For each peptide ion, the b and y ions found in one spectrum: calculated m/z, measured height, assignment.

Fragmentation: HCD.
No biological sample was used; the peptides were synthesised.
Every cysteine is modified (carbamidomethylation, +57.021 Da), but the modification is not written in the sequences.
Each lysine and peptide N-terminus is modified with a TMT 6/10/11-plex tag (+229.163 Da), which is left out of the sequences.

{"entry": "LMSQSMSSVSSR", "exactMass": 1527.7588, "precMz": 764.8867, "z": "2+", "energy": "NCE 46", "peakList": [[175.119, 93, "y1"], [262.151, 18, "y2"], [343.254, 100, "b1"], [349.183, 15, "y3"], [448.251, 10, "y4"], [474.295, 47, "b2"], [535.283, 6, "y5"], [561.327, 32, "b3"], [622.315, 9, "y6"], [689.385, 43, "b4"], [753.356, 6, "y7"], [776.417, 53, "b5"], [840.388, 10, "y8"], [907.458, 12, "b6"], [994.490, 9, "b7"], [1055.479, 10, "y10"], [1081.522, 5, "b8"], [1186.519, 5, "y11"]]}

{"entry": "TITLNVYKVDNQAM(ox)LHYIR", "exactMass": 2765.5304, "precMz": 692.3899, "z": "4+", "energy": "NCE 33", "peakList": [[175.119, 60, "y1"], [288.203, 17, "y2"], [294.666, 26, "y4 2+"], [331.218, 24, "b1"], [351.208, 4, "y5 2+"], [424.726, 3, "y6 2+"], [444.302, 39, "b2"], [451.266, 46, "y3"], [545.350, 90, "b3"], [588.325, 64, "y4"], [658.434, 60, "b4"], [696.437, 48, "b8 2+"], [701.409, 46, "y5"], [745.971, 12, "b9 2+"], [772.477, 100, "b5"], [803.484, 37, "b10 2+"], [848.445, 13, "y6"], [860.506, 29, "b11 2+"], [871.545, 31, "b6"], [919.482, 9, "y7"], [924.535, 17, "b12 2+"], [960.054, 26, "b13 2+"], [1034.608, 9, "b7"]]}

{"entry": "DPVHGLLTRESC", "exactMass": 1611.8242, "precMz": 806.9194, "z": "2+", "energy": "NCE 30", "peakList": [[179.048, 22, "y1"], [266.081, 2, "y2"], [345.197, 100, "b1"], [424.745, 7, "b6 2+"], [442.250, 5, "b2"], [481.287, 4, "b7 2+"], [531.811, 1, "b8 2+"], [536.764, 9, "y9 2+"], [541.318, 14, "b3"], [551.224, 1, "y4"], [586.298, 12, "y10 2+"], [609.861, 6, "b9 2+"], [634.824, 9, "y11 2+"], [652.272, 3, "y5"], [674.383, 5, "b10 2+"], [678.377, 20, "b4"], [717.899, 7, "b11 2+"], [735.399, 20, "b5"], [765.356, 4, "y6"], [848.483, 4, "b6"], [878.440, 5, "y7"], [935.461, 13, "y8"], [961.567, 2, "b7"], [1072.520, 10, "y9"], [1171.589, 2, "y10"], [1268.642, 41, "y11"]]}

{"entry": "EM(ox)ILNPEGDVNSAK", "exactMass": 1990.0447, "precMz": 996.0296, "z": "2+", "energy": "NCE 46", "peakList": [[359.213, 100, "b1"], [376.276, 30, "y1"], [447.313, 15, "y2"], [506.248, 23, "b2"], [534.345, 15, "y3"], [619.332, 5, "b3"], [648.388, 10, "y4"], [732.416, 2, "b4"], [747.456, 8, "y5"], [846.459, 1, "b5"], [862.483, 1, "y6"], [919.505, 3, "y7"], [1145.600, 4, "y9"]]}

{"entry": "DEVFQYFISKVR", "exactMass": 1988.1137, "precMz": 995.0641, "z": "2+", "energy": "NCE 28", "peakList": [[175.119, 33, "y1"], [345.197, 30, "b1"], [474.240, 35, "b2"], [573.308, 31, "b3"], [718.477, 19, "y4"], [720.377, 16, "b4"], [758.448, 15, "y10 2+"], [822.969, 100, "y11 2+"], [831.561, 16, "y5"], [848.435, 22, "b5"], [908.008, 12, "b11 2+"], [978.630, 14, "y6"], [1011.498, 18, "b6"], [1141.693, 9, "y7"], [1158.567, 10, "b7"], [1269.752, 11, "y8"], [1271.651, 6, "b8"], [1416.820, 12, "y9"]]}

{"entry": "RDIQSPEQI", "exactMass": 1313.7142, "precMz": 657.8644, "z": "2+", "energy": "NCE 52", "peakList": [[132.102, 38, "y1"], [260.160, 4, "y2"], [371.724, 51, "b4 2+"], [386.271, 49, "b1"], [415.240, 18, "b5 2+"], [463.766, 7, "b6 2+"], [501.298, 100, "b2"], [528.288, 4, "b7 2+"], [614.382, 56, "b3"], [742.441, 22, "b4"], [829.473, 9, "b5"], [1055.568, 2, "b7"]]}